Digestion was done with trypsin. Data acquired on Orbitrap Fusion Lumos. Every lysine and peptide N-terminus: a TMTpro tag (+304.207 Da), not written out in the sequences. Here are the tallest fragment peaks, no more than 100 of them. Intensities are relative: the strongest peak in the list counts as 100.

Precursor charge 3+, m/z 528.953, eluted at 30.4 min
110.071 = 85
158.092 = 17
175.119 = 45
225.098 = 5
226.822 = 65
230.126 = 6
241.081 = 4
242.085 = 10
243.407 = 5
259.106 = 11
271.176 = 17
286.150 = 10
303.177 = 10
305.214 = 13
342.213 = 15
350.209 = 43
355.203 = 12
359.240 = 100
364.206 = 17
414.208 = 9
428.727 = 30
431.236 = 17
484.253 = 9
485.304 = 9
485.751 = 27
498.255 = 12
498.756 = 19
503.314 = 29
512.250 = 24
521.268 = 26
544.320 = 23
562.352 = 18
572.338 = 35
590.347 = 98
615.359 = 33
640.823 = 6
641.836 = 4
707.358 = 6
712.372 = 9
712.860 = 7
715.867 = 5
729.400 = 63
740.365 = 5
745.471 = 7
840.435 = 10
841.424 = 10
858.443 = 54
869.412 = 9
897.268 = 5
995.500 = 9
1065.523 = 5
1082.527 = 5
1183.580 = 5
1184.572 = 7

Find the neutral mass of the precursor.
Evaluating 3 × (m/z − 1.00728) gives 1583.837 Da.

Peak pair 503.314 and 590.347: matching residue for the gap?
The difference is 87.033, which corresponds to serine (S), residue mass 87.032.

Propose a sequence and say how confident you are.
PTSHENALQQR - confident

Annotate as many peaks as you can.
590.347: b3+
110.071: imm H
729.400: y6+
858.443: y7+
175.119: y1+
572.338: b3-H2O+
615.359: y5+
428.727: b5++
503.314: b2+
485.751: b6++
521.268: b7++
544.320: y4+
562.352: a3+
431.236: y3+
364.206: b4++
158.092: y1-NH3+
305.214: tag ion
355.203: b4-H2O++
498.255: y8++
286.150: y2-NH3+
840.435: y7-H2O+
303.177: y2+
841.424: y7-NH3+
995.500: y8+
485.304: b2-H2O+
712.372: y6-NH3+
414.208: y3-NH3+
1183.580: y10+
1082.527: y9+
225.098: int. SH
641.836: b9++